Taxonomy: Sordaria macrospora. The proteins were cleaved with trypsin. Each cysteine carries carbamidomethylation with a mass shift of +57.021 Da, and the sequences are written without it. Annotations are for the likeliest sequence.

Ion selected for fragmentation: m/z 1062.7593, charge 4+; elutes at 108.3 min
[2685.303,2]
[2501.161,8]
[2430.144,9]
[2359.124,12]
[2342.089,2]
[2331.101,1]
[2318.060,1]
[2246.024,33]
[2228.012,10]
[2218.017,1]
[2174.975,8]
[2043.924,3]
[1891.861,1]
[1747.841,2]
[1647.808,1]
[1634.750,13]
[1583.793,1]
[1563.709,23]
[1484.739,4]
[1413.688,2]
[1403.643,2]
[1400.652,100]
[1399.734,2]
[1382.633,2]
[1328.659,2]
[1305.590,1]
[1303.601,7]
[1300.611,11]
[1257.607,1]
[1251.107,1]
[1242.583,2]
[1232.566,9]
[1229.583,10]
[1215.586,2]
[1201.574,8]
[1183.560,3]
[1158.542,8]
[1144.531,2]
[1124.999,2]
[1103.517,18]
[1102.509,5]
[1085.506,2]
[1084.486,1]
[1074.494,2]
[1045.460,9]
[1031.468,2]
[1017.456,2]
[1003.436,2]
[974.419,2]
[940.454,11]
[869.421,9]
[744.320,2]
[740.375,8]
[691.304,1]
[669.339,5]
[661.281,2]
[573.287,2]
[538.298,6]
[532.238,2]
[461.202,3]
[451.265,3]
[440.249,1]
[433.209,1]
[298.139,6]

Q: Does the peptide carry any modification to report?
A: No, none to report.

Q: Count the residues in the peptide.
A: 39 residues.

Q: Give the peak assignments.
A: 1400.652 y12; 2246.024 b21; 1563.709 y13; 1103.517 y9; 1634.750 y14; 2359.124 b22; 940.454 y8; 2228.012 b21-H2O; 2430.144 b23; 1232.566 y10; 869.421 y7; 1201.574 b11; 740.375 y6; 2174.975 b20; 2501.161 b24; 1303.601 y11; 538.298 y4; 298.139 int(PAE); 669.339 y5; 1102.509 b10; 1183.560 b11-H2O; 461.202 int(YPAE); 451.265 y3; 1382.633 y12-H2O; 1085.506 y9-H2O; 2685.303 b26; 1747.841 y15; 661.281 int(PAEYAE); 573.287 b6; 532.238 int(PAEYA); 1003.436 b9; 1215.586 b23++; 691.304 int(PTPHEE); 2331.101 a22; 1084.486 b10-H2O; 1251.107 b24++; 440.249 b5-H2O; 1891.861 b17; 2218.017 a21

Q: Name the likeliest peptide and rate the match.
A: LASSVDWEDVVPTPHEEPEGALAAIAYPAEYAEAMSYLR (prob. 99%)

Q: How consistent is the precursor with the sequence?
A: Expected m/z 1062.7584; deviation +0.8 ppm.

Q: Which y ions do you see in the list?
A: y3, y4, y5, y6, y7, y8, y9, y10, y11, y12, y13, y14 and y15.